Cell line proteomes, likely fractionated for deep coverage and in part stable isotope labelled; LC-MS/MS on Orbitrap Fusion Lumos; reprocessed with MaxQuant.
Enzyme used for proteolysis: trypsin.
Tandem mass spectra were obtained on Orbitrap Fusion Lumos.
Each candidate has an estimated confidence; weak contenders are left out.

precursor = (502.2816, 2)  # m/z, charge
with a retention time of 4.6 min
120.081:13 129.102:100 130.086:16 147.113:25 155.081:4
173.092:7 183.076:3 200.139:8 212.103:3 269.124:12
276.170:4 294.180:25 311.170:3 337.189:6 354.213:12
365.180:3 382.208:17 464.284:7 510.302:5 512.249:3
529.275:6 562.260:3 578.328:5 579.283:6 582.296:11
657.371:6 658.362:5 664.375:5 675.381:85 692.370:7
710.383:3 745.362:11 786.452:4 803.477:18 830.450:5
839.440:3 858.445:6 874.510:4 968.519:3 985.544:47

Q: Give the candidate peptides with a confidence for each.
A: EAKPNGIFK
Match probability: 99%

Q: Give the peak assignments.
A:
Imm-F: 120.081
y1-H2O: 129.102
y1-NH3: 130.086
y1: 147.113
a2: 173.092
b2-H2O: 183.076
internal-AK: 200.139
internal-PN: 212.103
internal-PNG: 269.124
y2-H2O: 276.170
y2: 294.180
b3-H2O: 311.170
internal-PNGI: 382.208
y4: 464.284
internal-PNGIF: 529.275
y5: 578.328
b6-H2O: 579.283
y6: 675.381
b7-H2O: 692.370
b7: 710.383
y7-NH3: 786.452
y7: 803.477
b8-H2O: 839.440
y8: 874.510

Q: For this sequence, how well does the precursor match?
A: The error is -1.2 ppm relative to the theoretical m/z of 502.2822.

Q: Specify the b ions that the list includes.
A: b7.

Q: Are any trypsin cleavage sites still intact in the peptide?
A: Zero.